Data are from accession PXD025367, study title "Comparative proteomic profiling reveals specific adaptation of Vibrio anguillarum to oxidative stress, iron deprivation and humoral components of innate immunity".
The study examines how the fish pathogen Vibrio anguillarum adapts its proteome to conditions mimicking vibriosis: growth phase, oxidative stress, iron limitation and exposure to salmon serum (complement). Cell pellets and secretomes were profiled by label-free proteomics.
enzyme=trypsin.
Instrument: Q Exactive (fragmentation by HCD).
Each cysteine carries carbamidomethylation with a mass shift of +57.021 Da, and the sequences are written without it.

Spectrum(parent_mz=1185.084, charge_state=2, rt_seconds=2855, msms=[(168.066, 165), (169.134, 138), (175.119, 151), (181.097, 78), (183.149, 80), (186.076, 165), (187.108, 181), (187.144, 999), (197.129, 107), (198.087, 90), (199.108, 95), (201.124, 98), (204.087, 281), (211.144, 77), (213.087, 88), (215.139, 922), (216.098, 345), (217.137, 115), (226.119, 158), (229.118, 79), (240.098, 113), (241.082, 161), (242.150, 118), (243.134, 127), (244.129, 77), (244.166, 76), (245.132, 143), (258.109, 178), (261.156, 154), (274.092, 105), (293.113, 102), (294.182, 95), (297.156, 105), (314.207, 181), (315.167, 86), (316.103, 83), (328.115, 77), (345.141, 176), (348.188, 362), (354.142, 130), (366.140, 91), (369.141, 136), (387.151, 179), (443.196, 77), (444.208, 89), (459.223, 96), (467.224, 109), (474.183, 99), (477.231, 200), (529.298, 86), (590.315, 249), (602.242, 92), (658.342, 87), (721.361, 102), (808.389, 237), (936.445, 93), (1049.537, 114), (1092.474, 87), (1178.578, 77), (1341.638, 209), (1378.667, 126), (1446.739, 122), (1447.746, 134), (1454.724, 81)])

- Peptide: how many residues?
  Peptide length = 20 residues.

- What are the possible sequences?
  TIVSQEEQIYQ(deam)LQSMLESNK (99%)

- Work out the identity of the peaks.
  187.108 internal VS
187.144 a2
197.129 b2-H2O
198.087 internal SQ-H2O
215.139 b2
216.098 internal SQ
217.137 internal ML-CO
240.098 internal QE-H2O
242.150 internal QI
243.134 internal Q(deam)L
244.129 y2-NH3
245.132 internal ML
258.109 internal QE
261.156 y2
293.113 internal YQ(deam)
297.156 internal VSQ-H2O
314.207 b3
315.167 internal VSQ
345.141 internal SQE
348.188 y3
369.141 internal QEE-H2O
387.151 internal QEE
444.208 internal VSQE
459.223 y4-H2O
474.183 internal SQEE
477.231 y4
529.298 b5
590.315 y5
658.342 b6
721.361 y6
808.389 y7
936.445 y8
1049.537 y9
1178.578 y10
1341.638 y11
1454.724 y12

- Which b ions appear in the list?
  b2, b3, b5 and b6.

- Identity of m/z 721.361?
  The ion observed at m/z 721.361 is y6. It represents the last 6 residues (MLESNK), charge 1+.

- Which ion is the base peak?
  For m/z 187.144, the assignment is a2: the first 2 residues (TI), charge 1+, minus CO.